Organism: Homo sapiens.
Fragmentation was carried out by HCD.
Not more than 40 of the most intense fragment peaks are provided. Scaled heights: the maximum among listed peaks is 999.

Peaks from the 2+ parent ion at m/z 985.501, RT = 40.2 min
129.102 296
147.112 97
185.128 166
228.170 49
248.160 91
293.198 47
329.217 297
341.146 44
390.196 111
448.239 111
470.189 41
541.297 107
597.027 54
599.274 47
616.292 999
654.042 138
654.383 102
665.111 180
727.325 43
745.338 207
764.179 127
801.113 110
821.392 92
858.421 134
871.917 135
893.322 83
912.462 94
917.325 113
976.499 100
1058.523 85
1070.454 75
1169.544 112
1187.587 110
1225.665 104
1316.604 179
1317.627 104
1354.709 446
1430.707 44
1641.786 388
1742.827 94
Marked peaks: y1 +K at 147.112, y3 +NE at 390.196, y5 +PE at 616.292, y6 +E at 745.338, y7 +L at 858.421, y9 +SL at 1058.523, y10 +E at 1187.587, y11 +E at 1316.604, y14 +PDI at 1641.786, y14^2+ at 821.392, y15 +T at 1742.827, y15^2+ at 871.917, b2 +KV at 228.170, b3 +T at 329.217, b5 +PD at 541.297, b6 +I at 654.383, b8 +EE at 912.462, b11 +SLL at 1225.665, b12 +E at 1354.709, y1-18 at 129.102, y5-17 at 599.274, y6-18 at 727.325, precursor-18^2+ at 976.499, int PEN at 341.146, int EPEN at 470.189
Suggested sequence: KVTPDIEESLLEPENEK - secure, 99%
Formula: C85H140N20O33
Species: Homo sapiens
Precursor neutral mass: 1968.987 Da